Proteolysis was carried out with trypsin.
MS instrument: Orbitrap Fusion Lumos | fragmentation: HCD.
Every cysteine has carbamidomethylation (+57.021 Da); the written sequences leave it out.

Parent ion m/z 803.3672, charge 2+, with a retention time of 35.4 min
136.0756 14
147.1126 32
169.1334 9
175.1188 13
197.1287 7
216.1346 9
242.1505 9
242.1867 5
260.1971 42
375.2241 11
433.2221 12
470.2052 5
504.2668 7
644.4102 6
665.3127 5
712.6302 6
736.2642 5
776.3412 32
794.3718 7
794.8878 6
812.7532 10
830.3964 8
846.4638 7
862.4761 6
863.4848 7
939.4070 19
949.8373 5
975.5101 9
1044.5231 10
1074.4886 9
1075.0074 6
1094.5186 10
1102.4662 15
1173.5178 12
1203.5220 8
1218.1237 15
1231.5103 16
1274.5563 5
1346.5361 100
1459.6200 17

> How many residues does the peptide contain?
Peptide length = 12 residues.

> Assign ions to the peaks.
147.1126: y1
260.1971: y2
375.2241: y3
504.2668: y4
830.3964: y6
1173.5178: y9
665.3127: y10++
433.2221: b3
776.3412: b6
939.4070: b7
470.2052: b7++
1102.4662: b8
1231.5103: b9
1346.5361: b10
1459.6200: b11
242.1867: y2-H2O
1203.5220: a9
136.0756: Y immonium

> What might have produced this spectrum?
- FERPMDYYEDLK	confident